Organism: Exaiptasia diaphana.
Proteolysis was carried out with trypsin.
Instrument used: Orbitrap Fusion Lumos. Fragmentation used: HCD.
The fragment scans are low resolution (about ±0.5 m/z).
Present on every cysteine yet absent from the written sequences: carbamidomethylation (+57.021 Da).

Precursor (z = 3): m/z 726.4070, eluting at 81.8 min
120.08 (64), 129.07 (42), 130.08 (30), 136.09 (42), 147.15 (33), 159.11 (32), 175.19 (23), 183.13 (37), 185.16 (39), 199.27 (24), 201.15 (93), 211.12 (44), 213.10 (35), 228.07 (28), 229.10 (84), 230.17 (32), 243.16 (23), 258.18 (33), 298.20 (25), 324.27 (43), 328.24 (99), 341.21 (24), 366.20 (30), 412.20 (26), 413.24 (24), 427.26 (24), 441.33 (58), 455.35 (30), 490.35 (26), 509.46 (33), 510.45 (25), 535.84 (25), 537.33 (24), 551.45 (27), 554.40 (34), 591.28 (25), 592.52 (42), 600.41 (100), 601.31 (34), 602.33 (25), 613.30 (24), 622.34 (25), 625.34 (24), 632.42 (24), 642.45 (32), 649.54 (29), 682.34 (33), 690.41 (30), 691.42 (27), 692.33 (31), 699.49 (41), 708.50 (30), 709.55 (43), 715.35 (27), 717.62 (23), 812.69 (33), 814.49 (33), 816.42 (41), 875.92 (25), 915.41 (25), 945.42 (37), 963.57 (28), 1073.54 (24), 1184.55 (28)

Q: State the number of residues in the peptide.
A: 19 residues in total.

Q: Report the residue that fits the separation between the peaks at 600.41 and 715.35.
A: Gap: 114.94 | Match: aspartate (D) | Residue mass: 115.03

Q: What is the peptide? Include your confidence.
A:
1. DLVLLPLLVQQETDPDIQK | 99%

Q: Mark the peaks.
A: 147.15 (y1), 201.15 (a2), 211.12 (b2-H2O), 229.10 (b2), 328.24 (b3), 441.33 (b4), 537.33 (y9²⁺), 554.40 (b5), 600.41 (y5), 715.35 (y6), 812.69 (y14²⁺), 816.42 (y7), 945.42 (y8), 1073.54 (y9), 1184.55 (y10-NH3)

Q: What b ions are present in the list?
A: b2, b3, b4 and b5.

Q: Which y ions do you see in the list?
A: y1, y5, y6, y7, y8, y9 and y14.

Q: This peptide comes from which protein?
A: Mediator of RNA polymerase II transcription subunit 8 (MED8, A0A913YJJ9), residues 72 to 90.

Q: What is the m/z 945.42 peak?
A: You are looking at y8 at m/z 945.42, which corresponds to the last 8 residues (ETDPDIQK), charge 1+.